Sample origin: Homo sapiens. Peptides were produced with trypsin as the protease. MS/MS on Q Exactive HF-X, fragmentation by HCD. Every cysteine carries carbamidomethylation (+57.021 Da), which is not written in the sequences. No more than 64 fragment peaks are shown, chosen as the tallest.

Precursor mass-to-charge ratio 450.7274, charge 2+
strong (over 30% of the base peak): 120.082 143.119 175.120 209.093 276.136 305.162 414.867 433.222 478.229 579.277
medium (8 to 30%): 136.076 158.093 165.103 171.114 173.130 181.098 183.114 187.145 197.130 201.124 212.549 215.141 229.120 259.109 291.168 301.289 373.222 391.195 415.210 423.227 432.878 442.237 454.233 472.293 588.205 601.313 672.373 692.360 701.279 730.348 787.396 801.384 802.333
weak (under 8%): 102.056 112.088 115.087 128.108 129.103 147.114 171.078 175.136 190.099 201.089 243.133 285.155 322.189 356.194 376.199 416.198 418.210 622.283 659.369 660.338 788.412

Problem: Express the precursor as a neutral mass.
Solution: (m/z − 1.00728) × 2 = 899.440 Da.

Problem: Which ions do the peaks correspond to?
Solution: 175.120: y1, 478.229: y4, 579.277: y5, 209.093: b2, 391.195: y3, 181.098: a2, 692.360: y6, 158.093: y1-NH3, 423.227: b4, 112.088: immonium R-NH3, 102.056: immonium E

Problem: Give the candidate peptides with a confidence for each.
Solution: (-17.03)-QPLTSSER
Probability correct: 99%

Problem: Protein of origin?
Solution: Interleukin-6 (IL6, P05231), residues 45 to 52.

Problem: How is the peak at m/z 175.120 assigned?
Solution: m/z 175.120 = y1; the last residue (R), charge 1+.

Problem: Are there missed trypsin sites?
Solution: No site was missed.

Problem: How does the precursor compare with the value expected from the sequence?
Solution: The theoretical m/z is 450.7247, which gives an error of +6.0 ppm.